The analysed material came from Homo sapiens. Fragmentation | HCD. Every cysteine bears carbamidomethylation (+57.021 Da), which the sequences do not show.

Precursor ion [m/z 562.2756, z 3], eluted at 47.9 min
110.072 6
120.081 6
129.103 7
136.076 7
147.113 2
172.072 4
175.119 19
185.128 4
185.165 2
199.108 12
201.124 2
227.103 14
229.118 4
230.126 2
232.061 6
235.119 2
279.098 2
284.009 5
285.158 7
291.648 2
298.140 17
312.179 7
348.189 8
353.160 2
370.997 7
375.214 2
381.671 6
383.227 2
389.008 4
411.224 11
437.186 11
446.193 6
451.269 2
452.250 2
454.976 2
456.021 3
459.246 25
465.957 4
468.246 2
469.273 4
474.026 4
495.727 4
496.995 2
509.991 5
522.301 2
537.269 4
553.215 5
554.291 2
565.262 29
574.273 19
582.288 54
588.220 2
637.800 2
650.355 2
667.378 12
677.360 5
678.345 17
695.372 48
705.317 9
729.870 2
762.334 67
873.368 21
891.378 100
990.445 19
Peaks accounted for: [(110.07, "immonium H"), (120.08, "immonium F"), (172.07, "internal-GN"), (175.12, "y(1)"), (185.13, "internal-AL"), (199.11, "a(2)"), (201.12, "internal-VE-CO"), (227.10, "b(2)"), (229.12, "internal-VE"), (230.13, "y(3)++"), (285.16, "internal-LGN"), (298.14, "b(3)"), (312.18, "y(2)"), (353.16, "y(5)++"), (381.67, "y(6)++"), (383.23, "a(4)"), (411.22, "b(4)"), (437.19, "y(7)-H2O++"), (446.19, "y(7)++"), (459.25, "y(3)"), (468.25, "b(5)"), (495.73, "y(8)++"), (554.29, "a(6)"), (565.26, "b(6)-NH3"), (574.27, "y(4)"), (582.29, "b(6)"), (637.80, "y(11)++"), (667.38, "a(7)"), (677.36, "b(7)-H2O"), (678.35, "b(7)-NH3"), (695.37, "b(7)"), (705.32, "y(5)"), (762.33, "y(6)"), (873.37, "y(7)-H2O"), (891.38, "y(7)"), (990.45, "y(8)")]
ID: PEALGNLVEGMDFHR - 0.99
Modified residues: none
Molecular formula: C73H113N21O23S
Share of listed intensity explained: 85%
Cleavages seen: 13 of 14
Neutral mass: 1683.805 Da